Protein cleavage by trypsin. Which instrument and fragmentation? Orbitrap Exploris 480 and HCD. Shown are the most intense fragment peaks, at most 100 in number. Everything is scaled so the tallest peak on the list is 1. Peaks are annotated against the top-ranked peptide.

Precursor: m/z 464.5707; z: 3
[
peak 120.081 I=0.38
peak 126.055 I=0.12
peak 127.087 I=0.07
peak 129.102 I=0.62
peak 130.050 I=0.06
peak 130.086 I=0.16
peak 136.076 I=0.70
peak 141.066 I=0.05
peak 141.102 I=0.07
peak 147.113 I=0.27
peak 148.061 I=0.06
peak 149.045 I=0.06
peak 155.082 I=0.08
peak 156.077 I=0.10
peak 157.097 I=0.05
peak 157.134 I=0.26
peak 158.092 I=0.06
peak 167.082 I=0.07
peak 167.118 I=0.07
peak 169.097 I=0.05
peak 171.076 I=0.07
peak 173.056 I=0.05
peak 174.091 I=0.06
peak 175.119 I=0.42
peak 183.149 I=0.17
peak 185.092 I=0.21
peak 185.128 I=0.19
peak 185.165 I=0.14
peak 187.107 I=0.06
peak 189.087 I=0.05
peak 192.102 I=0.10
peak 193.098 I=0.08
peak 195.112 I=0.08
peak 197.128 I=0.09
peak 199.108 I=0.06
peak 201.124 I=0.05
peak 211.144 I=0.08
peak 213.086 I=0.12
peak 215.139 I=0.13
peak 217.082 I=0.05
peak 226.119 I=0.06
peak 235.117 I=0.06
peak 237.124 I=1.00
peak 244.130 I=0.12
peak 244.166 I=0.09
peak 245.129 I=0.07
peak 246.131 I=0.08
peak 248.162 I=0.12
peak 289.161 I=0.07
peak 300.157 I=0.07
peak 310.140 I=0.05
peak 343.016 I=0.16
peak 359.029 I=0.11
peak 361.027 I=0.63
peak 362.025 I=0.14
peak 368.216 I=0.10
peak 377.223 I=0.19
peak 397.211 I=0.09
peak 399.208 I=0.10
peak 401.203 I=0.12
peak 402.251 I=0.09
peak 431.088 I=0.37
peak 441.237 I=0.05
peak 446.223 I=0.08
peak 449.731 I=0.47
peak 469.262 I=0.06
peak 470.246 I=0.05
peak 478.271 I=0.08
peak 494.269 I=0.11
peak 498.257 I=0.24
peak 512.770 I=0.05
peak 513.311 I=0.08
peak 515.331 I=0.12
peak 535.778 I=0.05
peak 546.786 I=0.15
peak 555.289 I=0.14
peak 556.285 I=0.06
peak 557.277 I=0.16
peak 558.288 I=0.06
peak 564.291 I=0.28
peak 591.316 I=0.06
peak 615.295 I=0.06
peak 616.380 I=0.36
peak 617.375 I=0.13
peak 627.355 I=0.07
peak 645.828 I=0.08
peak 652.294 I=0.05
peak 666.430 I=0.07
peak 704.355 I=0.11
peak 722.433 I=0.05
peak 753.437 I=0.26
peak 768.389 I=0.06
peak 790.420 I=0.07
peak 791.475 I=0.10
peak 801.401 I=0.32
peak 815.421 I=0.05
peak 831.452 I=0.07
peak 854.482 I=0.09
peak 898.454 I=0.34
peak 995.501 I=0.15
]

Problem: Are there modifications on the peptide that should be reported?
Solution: No modifications to list.

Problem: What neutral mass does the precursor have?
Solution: 1390.690 Da, found by subtracting 1.00728 from the m/z and multiplying the difference by 3.

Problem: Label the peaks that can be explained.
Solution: 175.119: y1 +R, 289.161: y2 +N, 402.251: y3 +L, 515.331: y4 +L, 616.380: y5 +T, 753.437: y6 +H, 377.223: y6(2+), 854.482: y7 +T, 478.271: y8(2+) +T, 535.778: y9(2+) +D, 564.291: y10(2+) +G, 645.828: y11(2+) +Y, 158.092: y1-NH3, 368.216: y6-H2O(2+), 469.262: y8-H2O(2+), 555.289: y10-H2O(2+), 237.124: a2, 136.076: immonium Y

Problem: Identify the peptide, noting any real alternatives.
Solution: TYGDTTHTLLNR
Certainty: secure, 99%

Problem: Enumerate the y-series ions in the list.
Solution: y1, y2, y3, y4, y5, y6, y7, y8, y9, y10 and y11.

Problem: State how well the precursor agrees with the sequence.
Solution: The computed m/z is 464.5686; the error is therefore +4.4 ppm.

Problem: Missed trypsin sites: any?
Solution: It has none.